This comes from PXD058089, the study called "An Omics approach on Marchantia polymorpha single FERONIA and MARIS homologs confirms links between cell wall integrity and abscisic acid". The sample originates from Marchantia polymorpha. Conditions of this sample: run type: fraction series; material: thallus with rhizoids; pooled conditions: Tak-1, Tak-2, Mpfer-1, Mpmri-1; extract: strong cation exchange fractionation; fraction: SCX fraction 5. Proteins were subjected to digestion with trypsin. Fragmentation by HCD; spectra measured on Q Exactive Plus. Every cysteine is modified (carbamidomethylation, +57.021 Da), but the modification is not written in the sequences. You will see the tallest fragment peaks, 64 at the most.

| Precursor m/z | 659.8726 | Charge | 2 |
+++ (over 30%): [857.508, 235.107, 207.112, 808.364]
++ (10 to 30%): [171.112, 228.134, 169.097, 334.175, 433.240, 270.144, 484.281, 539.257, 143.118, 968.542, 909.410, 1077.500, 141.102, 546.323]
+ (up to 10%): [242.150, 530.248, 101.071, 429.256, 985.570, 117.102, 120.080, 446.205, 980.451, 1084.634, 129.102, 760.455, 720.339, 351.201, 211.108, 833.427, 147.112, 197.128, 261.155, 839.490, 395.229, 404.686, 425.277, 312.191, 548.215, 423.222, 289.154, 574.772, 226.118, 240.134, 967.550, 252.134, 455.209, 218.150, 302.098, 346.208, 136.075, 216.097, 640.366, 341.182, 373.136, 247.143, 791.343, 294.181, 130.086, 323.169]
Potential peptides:
1) SFVQPTLISQAK - confident
Theoretical neutral mass: 1317.7293 Da | Intensity explained: 59% | Precursor neutral mass: 1317.731 Da | Residues the ladder does not order: S1-F2, T6-L7
Marked peaks:
immonium Q	101.071
immonium F	120.080
y1-18	129.102
y1-17	130.086
y1	147.112
a2	207.112
int SQ	216.097
y2	218.150
int QP	226.118
int VQ	228.134
b2	235.107
int FV	247.143
int PTL-18	294.181
int PTL	312.191
b3	334.175
y3	346.208
int PTLI	425.277
y8^2	429.256
y4	433.240
y9-18^2	484.281
y5	546.323
int PTLISQ	640.366
y7	760.455
y8-18	839.490
y8	857.508
y9-18	967.550
y9-17	968.542
y9	985.570
y10	1084.634
Apparently also in the isolation window: GLAPATPGDFMNK, charge 2, m/z 659.83; its peaks: b2 171.112, b3 242.150, y2 261.155, y7 808.364, y8 909.410, y9 980.451, y10 1077.500